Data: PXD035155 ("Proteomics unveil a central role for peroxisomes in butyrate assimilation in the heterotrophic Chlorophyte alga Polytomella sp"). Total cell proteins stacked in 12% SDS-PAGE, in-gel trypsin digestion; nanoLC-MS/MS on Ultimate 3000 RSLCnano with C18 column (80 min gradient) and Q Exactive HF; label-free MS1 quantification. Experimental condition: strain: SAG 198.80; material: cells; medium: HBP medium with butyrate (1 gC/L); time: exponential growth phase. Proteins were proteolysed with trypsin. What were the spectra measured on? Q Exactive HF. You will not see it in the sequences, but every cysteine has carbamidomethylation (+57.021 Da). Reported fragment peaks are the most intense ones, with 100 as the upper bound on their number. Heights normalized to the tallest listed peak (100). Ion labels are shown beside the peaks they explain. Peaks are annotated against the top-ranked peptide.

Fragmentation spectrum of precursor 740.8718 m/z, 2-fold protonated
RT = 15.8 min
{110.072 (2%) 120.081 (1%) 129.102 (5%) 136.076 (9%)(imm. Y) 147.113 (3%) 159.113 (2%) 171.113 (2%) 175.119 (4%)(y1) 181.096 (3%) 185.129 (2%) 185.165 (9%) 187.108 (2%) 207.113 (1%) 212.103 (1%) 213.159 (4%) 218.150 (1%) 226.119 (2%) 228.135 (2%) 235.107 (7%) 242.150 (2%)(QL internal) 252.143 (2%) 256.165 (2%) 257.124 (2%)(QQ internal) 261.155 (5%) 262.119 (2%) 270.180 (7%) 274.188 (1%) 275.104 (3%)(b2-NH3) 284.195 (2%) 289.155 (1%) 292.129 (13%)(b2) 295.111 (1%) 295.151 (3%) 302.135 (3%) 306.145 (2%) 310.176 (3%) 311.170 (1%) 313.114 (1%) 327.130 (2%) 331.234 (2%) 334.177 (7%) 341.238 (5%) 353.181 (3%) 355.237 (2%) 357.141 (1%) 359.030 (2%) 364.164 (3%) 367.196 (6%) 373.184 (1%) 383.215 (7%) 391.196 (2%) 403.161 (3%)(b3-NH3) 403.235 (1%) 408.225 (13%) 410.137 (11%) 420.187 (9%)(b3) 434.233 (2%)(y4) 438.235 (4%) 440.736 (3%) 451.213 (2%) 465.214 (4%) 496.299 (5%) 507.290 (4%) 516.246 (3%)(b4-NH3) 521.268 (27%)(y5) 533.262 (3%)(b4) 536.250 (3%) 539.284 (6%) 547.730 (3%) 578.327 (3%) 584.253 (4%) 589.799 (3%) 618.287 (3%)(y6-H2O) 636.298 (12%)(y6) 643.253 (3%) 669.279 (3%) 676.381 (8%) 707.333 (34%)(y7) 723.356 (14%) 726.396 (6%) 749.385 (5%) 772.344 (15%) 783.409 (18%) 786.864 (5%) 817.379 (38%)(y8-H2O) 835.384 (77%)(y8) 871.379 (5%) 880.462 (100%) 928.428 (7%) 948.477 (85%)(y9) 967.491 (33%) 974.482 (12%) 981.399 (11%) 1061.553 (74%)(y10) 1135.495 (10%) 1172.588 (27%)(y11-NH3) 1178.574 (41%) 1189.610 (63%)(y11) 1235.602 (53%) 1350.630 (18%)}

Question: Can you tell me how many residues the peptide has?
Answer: It has 13 residues.

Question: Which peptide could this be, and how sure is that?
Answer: YQQLLQADSTASR [99%]

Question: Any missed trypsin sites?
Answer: No.

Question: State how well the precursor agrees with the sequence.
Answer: From the calculated m/z, 740.8732, an error of -1.8 ppm follows.